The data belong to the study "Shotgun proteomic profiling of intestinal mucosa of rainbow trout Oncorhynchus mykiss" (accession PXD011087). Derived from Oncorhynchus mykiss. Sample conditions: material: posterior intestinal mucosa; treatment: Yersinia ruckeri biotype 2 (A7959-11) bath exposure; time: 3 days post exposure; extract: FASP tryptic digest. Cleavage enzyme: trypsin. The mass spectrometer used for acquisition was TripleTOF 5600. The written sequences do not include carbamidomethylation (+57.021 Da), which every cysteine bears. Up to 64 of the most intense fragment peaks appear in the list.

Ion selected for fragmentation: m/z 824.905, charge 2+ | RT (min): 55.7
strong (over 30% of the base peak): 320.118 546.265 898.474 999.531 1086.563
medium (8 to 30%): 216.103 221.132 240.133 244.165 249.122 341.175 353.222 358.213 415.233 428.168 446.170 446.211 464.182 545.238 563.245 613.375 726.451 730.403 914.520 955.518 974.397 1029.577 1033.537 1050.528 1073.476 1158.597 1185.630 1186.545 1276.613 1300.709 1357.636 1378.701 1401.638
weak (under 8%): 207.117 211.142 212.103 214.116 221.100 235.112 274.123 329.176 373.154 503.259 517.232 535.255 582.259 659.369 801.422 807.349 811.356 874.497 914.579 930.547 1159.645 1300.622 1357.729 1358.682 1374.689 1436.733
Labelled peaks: 613.375 = y5; 726.451 = y6; 914.520 = y8; 1029.577 = y9; 1158.597 = y10; 1378.701 = y12; 214.116 = b2
Rank 1: VNGGYEDSTLPLIDR (0.90)
Theoretical neutral mass: 1647.8104 Da; Cleavages seen: 7 of 14; Observed mass: 1647.795 Da; Residues the ladder does not order: V1-N2, G4-Y5, S8-T9, P11-R15